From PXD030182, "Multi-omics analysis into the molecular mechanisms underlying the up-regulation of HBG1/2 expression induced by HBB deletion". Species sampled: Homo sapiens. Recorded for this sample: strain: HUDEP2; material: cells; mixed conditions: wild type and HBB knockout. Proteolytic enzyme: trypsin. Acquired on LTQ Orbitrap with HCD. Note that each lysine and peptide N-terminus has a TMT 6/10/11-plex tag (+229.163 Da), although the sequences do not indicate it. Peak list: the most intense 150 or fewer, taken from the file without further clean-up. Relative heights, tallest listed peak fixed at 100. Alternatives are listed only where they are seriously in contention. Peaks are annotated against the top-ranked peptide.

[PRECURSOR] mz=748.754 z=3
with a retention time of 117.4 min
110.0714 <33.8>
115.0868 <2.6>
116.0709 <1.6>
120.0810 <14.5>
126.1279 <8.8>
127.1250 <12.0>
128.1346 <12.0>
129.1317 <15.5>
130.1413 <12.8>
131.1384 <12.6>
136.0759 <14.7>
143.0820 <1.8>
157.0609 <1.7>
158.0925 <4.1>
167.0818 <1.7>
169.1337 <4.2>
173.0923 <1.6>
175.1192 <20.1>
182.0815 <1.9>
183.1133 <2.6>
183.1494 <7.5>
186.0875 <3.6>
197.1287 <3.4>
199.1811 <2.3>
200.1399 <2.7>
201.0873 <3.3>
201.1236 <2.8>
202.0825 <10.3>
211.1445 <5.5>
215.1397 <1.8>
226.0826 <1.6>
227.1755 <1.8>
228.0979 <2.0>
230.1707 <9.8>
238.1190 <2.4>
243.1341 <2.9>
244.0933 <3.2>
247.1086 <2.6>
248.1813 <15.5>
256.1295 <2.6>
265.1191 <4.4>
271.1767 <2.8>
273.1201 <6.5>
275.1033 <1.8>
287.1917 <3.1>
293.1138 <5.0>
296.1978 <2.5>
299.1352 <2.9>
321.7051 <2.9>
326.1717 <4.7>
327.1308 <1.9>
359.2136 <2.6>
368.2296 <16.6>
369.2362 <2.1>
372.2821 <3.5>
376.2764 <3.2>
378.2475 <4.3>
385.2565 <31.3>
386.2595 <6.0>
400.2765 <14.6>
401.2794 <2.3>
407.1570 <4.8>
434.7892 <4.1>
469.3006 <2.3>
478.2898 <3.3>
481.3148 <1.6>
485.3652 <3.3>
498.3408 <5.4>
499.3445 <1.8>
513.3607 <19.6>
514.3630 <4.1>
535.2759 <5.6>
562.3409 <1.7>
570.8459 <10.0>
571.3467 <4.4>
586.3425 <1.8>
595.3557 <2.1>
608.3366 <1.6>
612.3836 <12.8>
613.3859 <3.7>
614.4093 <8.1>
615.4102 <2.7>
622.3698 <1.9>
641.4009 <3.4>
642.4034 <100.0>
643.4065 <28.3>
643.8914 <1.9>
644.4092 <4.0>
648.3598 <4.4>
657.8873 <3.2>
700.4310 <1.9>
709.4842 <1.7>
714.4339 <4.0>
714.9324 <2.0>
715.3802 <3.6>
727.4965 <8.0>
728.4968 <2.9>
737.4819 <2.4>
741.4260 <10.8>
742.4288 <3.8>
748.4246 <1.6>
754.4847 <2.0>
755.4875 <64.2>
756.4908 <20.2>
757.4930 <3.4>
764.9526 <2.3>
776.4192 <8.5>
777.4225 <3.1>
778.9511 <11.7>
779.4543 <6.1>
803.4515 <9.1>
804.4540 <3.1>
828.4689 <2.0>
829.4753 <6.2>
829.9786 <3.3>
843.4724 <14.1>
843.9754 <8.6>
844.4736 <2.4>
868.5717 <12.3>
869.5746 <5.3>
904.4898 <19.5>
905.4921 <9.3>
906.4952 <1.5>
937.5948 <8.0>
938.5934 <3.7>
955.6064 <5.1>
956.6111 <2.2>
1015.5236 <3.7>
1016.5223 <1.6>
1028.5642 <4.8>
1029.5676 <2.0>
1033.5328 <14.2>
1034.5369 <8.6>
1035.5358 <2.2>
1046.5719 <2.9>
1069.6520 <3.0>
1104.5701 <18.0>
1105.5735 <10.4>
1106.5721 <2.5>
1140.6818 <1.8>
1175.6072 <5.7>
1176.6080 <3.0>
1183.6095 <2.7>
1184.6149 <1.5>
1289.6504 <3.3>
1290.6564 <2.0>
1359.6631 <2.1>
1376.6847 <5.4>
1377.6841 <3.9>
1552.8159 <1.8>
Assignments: 642.4034 (b4+); 755.4875 (b5+); 385.2565 (y3+); 643.4065 (b4+ isotope); 756.4908 (b5+ isotope); 175.1192 (y1+); 513.3607 (b3+); 904.4898 (y7+); 1104.5701 (y9+); 368.2296 (y3-NH3+); 129.1317 (reporter ion); 136.0759 (immonium Y); 400.2765 (b2+); 1033.5328 (y8+); 612.3836 (y5+); 130.1413 (reporter ion); 131.1384 (reporter ion); 868.5717 (b6+); 127.1250 (reporter ion); 128.1346 (reporter ion); 741.4260 (y6+); 1105.5735 (y9+ isotope); 202.0825 (SN internal); 230.1707 (cleaved tag); 905.4921 (y7+ isotope); 126.1279 (reporter ion); 1034.5369 (y8+ isotope); 614.4093 (a4+); 727.4965 (a5+); 937.5948 (b7-H2O+); 183.1494 (IP-CO internal); 273.1201 (SNA internal); 386.2595 (y3+ isotope); 1175.6072 (y10+); 211.1445 (IP internal); 498.3408 (y4+); 1376.6847 (y12+); 869.5746 (b6+ isotope); 955.6064 (b7+); 293.1138 (EY internal); 407.1570 (YEN internal); 265.1191 (EY-CO internal); 158.0925 (y1-NH3+); 514.3630 (b3+ isotope); 644.4092 (b4+ 2nd isotope); 1377.6841 (y12+ isotope); 742.4288 (y6+ isotope); 613.3859 (y5+ isotope); 1015.5236 (y8-H2O+); 938.5934 (b7-H2O+ isotope); 186.0875 (NA internal); 372.2821 (a2+); 757.4930 (b5+ 2nd isotope); 1289.6504 (y11+); 201.0873 (AE internal); 485.3652 (a3+); 244.0933 (EN internal); 287.1917 (b1+); 1176.6080 (y10+ isotope); 1069.6520 (b8+); 243.1341 (IE internal); 728.4968 (a5+ isotope); 201.1236 (IS internal); 271.1767 (y2-NH3+); 615.4102 (a4+ isotope); 115.0868 (AA-CO internal); 183.1133 (IS-H2O internal); 1106.5721 (y9+ 2nd isotope); 737.4819 (b5-H2O+); 199.1811 (LI-CO internal); 469.3006 (LIEI internal); 401.2794 (b2+ isotope); 956.6111 (b7+ isotope); 1035.5358 (y8+ 2nd isotope); 595.3557 (y5-NH3+); 1359.6631 (y12-NH3+); 369.2362 (y3-NH3+ isotope); 1290.6564 (y11+ isotope); 227.1755 (LI internal); 499.3445 (y4+ isotope); 275.1033 (EY-H2O internal); 1140.6818 (b9+); 215.1397 (IE-CO internal); 143.0820 (AA internal); 226.0826 (EN-H2O internal); 173.0923 (AE-CO internal); 481.3148 (y4-NH3+); 1016.5223 (y8-H2O+ isotope); 906.4952 (y7+ 2nd isotope)
Best hit: GLIEIISNAAEYENIPIR (0.99)
Modifications: only the fixed ones
Molecular formula: C98[13C]4H167N24[15N]O31
Calculated monoisotopic mass: 2243.2364 Da
Explained intensity: 73%
Bonds covered: 16 of 17
Protein: U5 small nuclear ribonucleoprotein 200 kDa helicase (SNRNP200, O75643)
Species: Homo sapiens
Neutral mass: 2243.240 Da
Residues the ladder does not order: P16-I17